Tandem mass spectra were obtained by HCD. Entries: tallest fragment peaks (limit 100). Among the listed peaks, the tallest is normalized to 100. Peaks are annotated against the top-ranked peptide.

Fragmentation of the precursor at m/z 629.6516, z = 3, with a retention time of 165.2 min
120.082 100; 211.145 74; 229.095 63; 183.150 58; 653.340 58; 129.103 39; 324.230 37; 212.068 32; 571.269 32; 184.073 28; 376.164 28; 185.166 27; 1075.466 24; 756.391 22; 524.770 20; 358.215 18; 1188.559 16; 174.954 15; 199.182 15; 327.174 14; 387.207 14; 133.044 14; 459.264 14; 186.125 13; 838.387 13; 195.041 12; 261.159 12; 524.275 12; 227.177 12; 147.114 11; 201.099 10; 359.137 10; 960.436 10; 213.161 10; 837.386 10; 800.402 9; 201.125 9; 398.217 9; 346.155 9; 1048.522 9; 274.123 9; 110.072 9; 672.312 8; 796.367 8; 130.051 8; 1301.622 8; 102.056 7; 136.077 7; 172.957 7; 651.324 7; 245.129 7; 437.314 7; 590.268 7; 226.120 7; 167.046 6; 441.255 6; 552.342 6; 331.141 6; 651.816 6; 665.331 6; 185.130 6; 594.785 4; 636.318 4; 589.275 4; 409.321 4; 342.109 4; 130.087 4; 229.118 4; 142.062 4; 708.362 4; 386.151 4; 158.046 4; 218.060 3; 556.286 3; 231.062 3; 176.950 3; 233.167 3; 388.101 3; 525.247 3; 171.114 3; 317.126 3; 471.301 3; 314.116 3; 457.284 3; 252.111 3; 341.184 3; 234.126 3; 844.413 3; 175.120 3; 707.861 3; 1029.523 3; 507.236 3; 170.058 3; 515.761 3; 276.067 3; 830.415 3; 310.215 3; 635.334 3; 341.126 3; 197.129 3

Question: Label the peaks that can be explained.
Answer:
| m/z | ion |
|---|---|
| 147.114 | y1 |
| 261.159 | y2 |
| 398.217 | y3 |
| 556.286 | y5 |
| 653.340 | y6 |
| 327.174 | y6^2 |
| 800.402 | y7 |
| 960.436 | y8 |
| 1075.466 | y9 |
| 1188.559 | y10 |
| 594.785 | y10^2 |
| 1301.622 | y11 |
| 651.324 | y11^2 |
| 707.861 | y12^2 |
| 756.391 | y13^2 |
| 229.095 | b2 |
| 376.164 | b3 |
| 129.103 | y1-H2O |
| 130.087 | y1-NH3 |
| 635.334 | y6-H2O |
| 636.318 | y6-NH3 |
| 212.068 | b2-NH3 |
| 359.137 | b3-NH3 |
| 201.099 | a2 |
| 324.230 | int(PLL) |
| 358.215 | int(FPL) |
| 437.314 | int(PLLI) |
| 471.301 | int(FPLL) |
| 507.236 | int(PGTHN) |
| 552.342 | int(PLLID) |
| 110.072 | H immonium |
| 120.082 | F immonium |
| 133.044 | C(cam) immonium |
| 708.362 | y12^2 M+1 |

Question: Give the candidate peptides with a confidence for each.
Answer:
- NNFPLLIDC(cam)FPGTHNK - very strong

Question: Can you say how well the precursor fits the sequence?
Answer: We calculate m/z 629.6454, so the error is +9.8 ppm.

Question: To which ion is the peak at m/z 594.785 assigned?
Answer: m/z 594.785: y10^2, the last 10 residues (IDCFPGTHNK), charge 2+.